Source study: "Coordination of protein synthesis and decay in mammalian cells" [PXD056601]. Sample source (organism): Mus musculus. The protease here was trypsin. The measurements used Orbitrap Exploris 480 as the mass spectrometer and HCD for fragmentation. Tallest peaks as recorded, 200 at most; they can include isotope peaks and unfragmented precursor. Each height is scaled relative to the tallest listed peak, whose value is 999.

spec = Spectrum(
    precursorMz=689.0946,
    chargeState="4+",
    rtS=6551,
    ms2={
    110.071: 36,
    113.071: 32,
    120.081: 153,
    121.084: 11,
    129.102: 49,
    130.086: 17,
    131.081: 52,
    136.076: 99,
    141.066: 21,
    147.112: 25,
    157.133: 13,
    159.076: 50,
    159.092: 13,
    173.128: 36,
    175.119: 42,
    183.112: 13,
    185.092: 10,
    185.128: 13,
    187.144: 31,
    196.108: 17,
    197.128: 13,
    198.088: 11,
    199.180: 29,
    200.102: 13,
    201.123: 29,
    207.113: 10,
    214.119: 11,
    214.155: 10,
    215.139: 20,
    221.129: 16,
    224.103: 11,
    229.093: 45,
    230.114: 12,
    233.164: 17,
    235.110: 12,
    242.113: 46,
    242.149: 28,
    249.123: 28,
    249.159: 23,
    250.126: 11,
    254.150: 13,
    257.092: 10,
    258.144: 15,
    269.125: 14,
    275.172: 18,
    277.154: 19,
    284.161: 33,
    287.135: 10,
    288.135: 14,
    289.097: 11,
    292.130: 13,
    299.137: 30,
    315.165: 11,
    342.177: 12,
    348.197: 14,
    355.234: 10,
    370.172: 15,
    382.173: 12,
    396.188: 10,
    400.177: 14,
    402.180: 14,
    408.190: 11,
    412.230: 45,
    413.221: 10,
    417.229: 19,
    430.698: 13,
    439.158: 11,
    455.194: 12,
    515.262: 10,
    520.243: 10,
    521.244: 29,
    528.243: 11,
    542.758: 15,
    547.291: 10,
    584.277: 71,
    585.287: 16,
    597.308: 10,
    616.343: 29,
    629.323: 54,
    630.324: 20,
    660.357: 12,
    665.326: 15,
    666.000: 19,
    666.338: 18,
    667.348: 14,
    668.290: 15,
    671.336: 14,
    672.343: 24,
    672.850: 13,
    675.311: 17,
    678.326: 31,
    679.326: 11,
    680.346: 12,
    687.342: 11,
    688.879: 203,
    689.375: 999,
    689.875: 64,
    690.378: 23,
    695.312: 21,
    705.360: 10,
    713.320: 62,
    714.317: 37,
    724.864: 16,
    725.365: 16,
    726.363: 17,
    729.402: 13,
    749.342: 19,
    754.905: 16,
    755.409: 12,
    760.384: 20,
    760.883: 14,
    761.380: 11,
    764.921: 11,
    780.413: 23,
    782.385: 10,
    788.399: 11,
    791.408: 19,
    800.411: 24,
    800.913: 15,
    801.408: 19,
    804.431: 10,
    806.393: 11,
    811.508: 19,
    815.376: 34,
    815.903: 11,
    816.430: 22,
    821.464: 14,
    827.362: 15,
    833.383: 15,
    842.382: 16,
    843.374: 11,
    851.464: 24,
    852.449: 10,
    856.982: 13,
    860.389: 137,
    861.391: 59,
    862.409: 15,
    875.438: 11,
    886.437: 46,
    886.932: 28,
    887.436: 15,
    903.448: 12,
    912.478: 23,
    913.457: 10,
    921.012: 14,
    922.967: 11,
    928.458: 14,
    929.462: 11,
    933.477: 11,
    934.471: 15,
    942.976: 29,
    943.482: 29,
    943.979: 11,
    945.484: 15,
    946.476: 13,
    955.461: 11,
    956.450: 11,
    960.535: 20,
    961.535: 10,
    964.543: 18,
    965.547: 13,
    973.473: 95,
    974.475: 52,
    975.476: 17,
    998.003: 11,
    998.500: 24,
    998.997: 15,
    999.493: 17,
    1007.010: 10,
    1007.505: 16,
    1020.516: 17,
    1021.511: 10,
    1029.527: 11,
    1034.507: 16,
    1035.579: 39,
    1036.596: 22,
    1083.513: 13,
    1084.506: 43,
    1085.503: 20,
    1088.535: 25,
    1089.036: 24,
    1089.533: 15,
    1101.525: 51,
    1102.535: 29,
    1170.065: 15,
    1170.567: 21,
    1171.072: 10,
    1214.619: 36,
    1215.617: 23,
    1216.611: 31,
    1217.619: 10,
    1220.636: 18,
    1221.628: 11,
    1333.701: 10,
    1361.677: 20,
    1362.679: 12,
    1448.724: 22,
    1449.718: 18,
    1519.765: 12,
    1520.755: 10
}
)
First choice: ISTLYYQLGDHELSLSEVREC[+57.0215]LK
Confidence in the match: probable, 90%
PTMs: carbamidomethylation on C21
Monoisotopic mass: 2752.3742 Da
Backbone bonds with an ion: 13 of 22
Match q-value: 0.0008
Species: Mus musculus
Identified fragments: 110.07 imm(H) | 129.10 y1-H2O | 130.09 y1-NH3 | 136.08 imm(Y) | 147.11 y1 | 173.13 a2 | 183.11 b2-H2O | 201.12 b2 | 284.16 b3-H2O | 791.41 y13-H2O²⁺ | 800.41 y13²⁺ | 800.91 y13²⁺+i | 801.41 y13²⁺+2i | 804.43 y6 | 886.44 y15²⁺ | 886.93 y15²⁺+i | 887.44 y15²⁺+2i | 933.48 y7 | 934.47 y16-NH3²⁺ | 942.98 y16²⁺ | 943.48 y16²⁺+i | 943.98 y16²⁺+2i | 998.00 y17-H2O²⁺ | 998.50 y17-NH3²⁺ | 999.00 y17-NH3²⁺+i | 999.49 y17-NH3²⁺+2i | 1007.01 y17²⁺ | 1007.51 y17²⁺+i | 1020.52 y8 | 1021.51 y8+i | 1088.54 y18²⁺ | 1089.04 y18²⁺+i | 1089.53 y18²⁺+2i | 1170.07 y19²⁺ | 1170.57 y19²⁺+i | 1171.07 y19²⁺+2i | 1220.64 y10 | 1333.70 y11
Probable co-eluting peptide: GTTGTQASFLQLFEGDHQK/3 at m/z 689.00, with 159.08 b2 | 275.17 y2 | 412.23 y3 | 584.28 y5 | 713.32 y6 | 860.39 y7 | 973.47 y8 | 1101.53 y9 | 1214.62 y10 | 1361.68 y11 | 1448.72 y12